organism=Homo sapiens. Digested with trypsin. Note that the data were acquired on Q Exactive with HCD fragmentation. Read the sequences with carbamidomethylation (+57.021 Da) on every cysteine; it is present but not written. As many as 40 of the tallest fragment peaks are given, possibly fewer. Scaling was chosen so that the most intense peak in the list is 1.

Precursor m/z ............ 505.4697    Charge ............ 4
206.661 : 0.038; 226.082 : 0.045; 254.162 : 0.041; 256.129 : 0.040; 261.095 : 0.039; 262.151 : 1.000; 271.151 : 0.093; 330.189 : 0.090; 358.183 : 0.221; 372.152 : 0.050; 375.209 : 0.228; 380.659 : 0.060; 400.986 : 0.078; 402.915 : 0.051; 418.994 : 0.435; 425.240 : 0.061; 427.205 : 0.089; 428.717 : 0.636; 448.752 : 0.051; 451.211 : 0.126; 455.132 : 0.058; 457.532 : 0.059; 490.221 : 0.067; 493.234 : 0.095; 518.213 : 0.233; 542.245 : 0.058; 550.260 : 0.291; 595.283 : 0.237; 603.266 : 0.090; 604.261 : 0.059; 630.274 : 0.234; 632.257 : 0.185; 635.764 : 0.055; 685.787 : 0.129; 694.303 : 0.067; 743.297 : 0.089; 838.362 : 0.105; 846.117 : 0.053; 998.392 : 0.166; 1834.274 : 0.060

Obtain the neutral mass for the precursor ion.
The neutral mass is 2017.850 Da, from (m/z − 1.00728) × 4.

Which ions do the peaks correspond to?
y2 +SR (262.15), y5 +PED (603.27), y7^2 +PR (428.72), y8^2 +E (493.23), y9^2 +N (550.26), y10^2 +C (630.27), y11^2 +Q (694.30), b2 +RN (271.15), b3 +S (358.18), b4 +C (518.21), b5 +N (632.26), b6^2 +Q (380.66), y11-17^2 (685.79), b6-17^2 (372.15), a3 (330.19), a4 (490.22), a5 (604.26), PR internal (254.16), PRPED internal (595.28)

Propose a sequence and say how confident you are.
{"RNSCNQCNEPRPEDSR": "99%"}

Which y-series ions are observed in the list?
y2, y5, y7, y8, y9, y10 and y11.

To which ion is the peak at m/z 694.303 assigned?
m/z 694.303: y11^2, the last 11 residues (QCNEPRPEDSR), charge 2+.

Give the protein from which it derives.
TATA-binding protein-associated factor 2N (TAF15, Q92804), residues 373 to 388.

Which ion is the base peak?
Peak m/z 262.151 -> y2: the last 2 residues (SR), charge 1+.